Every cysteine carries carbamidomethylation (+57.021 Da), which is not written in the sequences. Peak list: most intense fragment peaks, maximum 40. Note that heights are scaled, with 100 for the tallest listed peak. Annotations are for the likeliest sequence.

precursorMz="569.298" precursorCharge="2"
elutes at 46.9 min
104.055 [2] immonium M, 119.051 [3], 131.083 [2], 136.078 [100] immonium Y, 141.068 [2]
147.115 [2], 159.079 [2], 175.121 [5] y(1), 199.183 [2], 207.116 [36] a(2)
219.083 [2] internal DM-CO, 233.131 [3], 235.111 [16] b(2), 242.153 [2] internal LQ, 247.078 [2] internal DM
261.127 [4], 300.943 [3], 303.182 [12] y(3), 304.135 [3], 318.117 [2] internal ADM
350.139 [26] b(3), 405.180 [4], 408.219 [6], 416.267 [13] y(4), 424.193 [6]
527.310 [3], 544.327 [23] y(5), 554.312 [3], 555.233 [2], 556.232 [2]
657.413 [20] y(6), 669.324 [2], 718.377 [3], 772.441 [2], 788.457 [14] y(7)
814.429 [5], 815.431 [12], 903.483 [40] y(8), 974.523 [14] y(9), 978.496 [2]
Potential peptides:
#1 YADMLQIGAR | very high, 99%
Modifications: none
Calculated mass: 1136.5648 Da
Order not shown by the fragments: G8-A9

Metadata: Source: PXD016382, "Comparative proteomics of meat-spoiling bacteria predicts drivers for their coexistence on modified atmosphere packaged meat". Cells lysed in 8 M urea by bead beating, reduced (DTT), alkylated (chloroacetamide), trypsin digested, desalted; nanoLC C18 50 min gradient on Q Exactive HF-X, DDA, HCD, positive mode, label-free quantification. The sample: material: bacterial cells; medium: meat simulation medium; time: exponential growth phase. Proteins were subjected to digestion with trypsin. Acquisition details: instrument Q Exactive HF-X, fragmentation HCD.